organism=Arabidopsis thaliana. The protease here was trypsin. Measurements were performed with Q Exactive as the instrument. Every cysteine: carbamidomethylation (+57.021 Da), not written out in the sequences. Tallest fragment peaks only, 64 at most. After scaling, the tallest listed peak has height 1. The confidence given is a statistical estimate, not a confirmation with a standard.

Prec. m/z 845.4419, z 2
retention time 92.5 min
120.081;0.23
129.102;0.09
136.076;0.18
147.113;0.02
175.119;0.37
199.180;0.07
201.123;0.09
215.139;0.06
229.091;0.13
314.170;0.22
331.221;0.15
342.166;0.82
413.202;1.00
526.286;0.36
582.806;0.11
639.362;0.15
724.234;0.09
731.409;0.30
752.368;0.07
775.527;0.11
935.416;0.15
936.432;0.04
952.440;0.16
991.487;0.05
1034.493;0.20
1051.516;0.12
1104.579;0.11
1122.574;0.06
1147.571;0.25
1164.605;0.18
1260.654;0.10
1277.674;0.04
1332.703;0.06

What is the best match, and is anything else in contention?
1. [Acetyl]-ADIAILVAEEYERR - confident

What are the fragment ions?
- 136.076: Y immonium
- 175.119: y1
- 314.170: a3
- 331.221: y2
- 342.166: b3
- 413.202: b4
- 526.286: b5
- 582.806: y9²⁺
- 639.362: b6
- 731.409: y12²⁺
- 752.368: y5
- 935.416: y7-NH3
- 952.440: y7
- 1034.493: y8-NH3
- 1051.516: y8
- 1147.571: y9-NH3
- 1164.605: y9
- 1260.654: y10-NH3
- 1277.674: y10

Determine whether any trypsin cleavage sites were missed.
Missed cleavage count: 1; located after R13.

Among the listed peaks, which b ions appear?
b3, b4, b5 and b6.

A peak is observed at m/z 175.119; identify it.
The peak at m/z 175.119 comes from y1, that is, the last residue (R), charge 1+.

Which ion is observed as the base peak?
The peak at m/z 413.202 is assigned to b4, which represents the first 4 residues (ADIA), charge 1+.